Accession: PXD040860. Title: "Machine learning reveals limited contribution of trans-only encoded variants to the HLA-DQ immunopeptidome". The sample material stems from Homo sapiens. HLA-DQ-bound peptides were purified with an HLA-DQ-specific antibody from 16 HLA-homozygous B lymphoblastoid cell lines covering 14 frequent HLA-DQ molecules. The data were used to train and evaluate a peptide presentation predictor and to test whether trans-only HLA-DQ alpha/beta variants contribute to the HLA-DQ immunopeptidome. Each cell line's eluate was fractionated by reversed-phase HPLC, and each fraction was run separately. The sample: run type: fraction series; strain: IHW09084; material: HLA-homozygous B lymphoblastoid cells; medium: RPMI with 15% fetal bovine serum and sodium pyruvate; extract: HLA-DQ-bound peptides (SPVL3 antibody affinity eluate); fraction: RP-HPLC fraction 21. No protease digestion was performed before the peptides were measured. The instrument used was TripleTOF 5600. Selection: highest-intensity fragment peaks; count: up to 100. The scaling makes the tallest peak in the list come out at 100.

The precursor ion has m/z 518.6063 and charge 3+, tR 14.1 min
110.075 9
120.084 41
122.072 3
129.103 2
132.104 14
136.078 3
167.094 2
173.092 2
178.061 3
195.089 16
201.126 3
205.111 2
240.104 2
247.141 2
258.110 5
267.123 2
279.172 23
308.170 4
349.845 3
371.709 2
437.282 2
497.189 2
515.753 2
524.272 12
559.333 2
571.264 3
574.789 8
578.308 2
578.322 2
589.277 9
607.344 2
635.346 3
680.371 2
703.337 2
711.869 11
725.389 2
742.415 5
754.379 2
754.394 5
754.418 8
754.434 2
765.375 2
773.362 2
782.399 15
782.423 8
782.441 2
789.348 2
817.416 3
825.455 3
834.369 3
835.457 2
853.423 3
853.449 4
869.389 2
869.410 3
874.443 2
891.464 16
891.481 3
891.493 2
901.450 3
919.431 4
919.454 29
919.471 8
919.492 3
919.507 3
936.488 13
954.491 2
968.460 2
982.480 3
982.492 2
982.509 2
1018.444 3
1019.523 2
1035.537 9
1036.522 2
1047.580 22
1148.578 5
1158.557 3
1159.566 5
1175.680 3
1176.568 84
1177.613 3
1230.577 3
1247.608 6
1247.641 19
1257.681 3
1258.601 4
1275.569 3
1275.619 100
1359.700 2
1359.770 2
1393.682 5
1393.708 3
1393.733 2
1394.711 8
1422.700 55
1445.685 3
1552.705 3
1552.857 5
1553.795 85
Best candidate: GHLNRGFHQEVFL
Estimated confidence: 99%
Calculated mass: 1552.7899 Da; Backbone bonds with an ion: 10 of 12; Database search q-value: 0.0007; Source protein: 45 kDa calcium-binding protein (SDF4, Q9BRK5); Species: Homo sapiens
Explained peaks: 110.075 is imm. H, 120.084 is imm. F, 132.104 is y1, 167.094 is a2, 195.089 is b2, 258.110 is int(QE), 279.172 is y2, 308.170 is b3, 515.753 is b9-17(2+), 524.272 is b9(2+), 578.322 is b5, 607.344 is a6, 635.346 is b6, 680.371 is y11(2+), 703.337 is b12-17(2+), 711.869 is b12(2+), 754.394 is y6-18, 754.418 is a7, 765.375 is b7-17, 782.399 is b7, 891.481 is a8, 901.450 is b8-18, 919.471 is b8, 1148.578 is a10, 1158.557 is b10-18, 1159.566 is b10-17, 1176.568 is b10, 1247.641 is a11, 1258.601 is b11-17, 1275.619 is b11, 1359.700 is y11, 1394.711 is a12, 1422.700 is b12